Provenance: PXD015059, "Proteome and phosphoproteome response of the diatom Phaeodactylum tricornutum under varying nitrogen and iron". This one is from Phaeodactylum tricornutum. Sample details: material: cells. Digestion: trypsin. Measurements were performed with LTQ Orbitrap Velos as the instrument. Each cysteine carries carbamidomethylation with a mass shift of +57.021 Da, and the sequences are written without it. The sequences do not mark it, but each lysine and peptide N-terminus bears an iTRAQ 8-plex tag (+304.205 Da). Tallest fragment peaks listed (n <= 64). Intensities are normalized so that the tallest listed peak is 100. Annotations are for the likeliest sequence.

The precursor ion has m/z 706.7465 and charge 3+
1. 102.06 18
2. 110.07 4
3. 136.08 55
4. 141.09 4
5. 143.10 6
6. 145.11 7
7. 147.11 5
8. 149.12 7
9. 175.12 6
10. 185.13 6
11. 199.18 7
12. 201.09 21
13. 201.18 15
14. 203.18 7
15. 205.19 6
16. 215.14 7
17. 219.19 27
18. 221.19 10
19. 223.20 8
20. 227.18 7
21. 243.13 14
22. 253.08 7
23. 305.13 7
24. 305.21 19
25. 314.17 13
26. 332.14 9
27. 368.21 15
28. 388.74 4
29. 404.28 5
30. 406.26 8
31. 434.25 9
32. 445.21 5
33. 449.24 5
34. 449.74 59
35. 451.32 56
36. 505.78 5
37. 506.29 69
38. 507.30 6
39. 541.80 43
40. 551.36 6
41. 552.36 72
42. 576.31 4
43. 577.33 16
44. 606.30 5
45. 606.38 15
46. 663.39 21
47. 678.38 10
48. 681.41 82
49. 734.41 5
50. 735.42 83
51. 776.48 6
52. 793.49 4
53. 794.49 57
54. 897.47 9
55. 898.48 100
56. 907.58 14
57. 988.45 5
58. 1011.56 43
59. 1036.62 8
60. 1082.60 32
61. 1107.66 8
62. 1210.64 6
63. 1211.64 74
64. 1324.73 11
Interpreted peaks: y1+ +K (451.32), y2+ +T (552.36), y3+ +E (681.41), y4+ +L (794.49), y5+ +L (907.58), y6+ +Q[Deamidated] (1036.62), y7+ +A (1107.66), b1+ +T (406.26), b2+ +T (507.30), b3+ +V (606.38), b4+ +E (735.42), b5+ +Y (898.48), b6+ +L (1011.56), b7+ +A (1082.60), b8+ +Q[Deamidated] (1211.64), b9+ +L (1324.73), y3-H2O+ (663.39), y4-H2O+ (776.48), y4-H2O++ (388.74), int LA (185.13), int LL-CO (199.18), int AQ[Deamidated] (201.09), int Q[Deamidated]L-CO (215.14), int LL (227.18), int Q[Deamidated]L (243.13), int LAQ[Deamidated] (314.17), imm(E) (102.06), imm(Y) (136.08), whole tag (305.21)
Rank 1: TTVEYLAQ[Deamidated]LLETK
Probability: 99%
Modified residues: deamidation on Q8; Formula: C82[13C]14H160N20[15N]2O30; Bonds covered: 12 of 12; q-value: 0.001; Protein match: Acetyl-coa carboxylase (ACC1, B7G7S4); Location: 565-577; Protein's organism: Phaeodactylum tricornutum; Neutral mass: 2117.218 Da; Order taken from the database: none